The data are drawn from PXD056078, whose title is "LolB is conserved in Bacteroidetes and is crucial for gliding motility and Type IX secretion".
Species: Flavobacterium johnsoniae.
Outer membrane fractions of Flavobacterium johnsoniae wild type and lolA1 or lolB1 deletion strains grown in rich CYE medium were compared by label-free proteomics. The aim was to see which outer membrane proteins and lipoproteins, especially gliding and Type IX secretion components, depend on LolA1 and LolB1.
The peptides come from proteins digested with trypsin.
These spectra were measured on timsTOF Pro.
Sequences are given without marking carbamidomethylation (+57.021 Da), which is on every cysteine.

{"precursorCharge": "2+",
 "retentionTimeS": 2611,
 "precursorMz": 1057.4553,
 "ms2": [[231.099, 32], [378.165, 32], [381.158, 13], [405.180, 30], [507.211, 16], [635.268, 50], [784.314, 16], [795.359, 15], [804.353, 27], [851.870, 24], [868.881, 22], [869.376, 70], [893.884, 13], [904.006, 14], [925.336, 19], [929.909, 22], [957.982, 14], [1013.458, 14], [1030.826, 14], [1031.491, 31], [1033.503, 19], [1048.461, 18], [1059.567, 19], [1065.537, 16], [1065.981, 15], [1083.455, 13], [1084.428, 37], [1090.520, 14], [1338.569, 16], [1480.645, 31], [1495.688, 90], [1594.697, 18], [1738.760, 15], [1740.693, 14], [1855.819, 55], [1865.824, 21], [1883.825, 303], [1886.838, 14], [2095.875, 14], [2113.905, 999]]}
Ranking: {"TGMGDGQHANNPWLQEFPD": 0.90}
PTMs: none
Elemental formula: C91H128N26O31S
Precursor error: +0.0 ppm
Share of listed intensity explained: 75%
Bond coverage: 6 of 18
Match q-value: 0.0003
Observed mass: 2112.896 Da
Cleavage: one end was not made by the enzyme
Order not shown by the fragments: T1-H8, A9-N11, P12-L14, P18-D19
Assigned peaks: precursor 2113.905; b17 1883.825; a17 1855.819; y5 635.268; y3 378.165; y2 231.099; y8 1031.491; internal QEF 405.180; b15^2 804.353; b16^2 868.881; b17-18 1865.824; precursor-18^2 1048.461; y4 507.211; b8 784.314; b15-18^2 795.359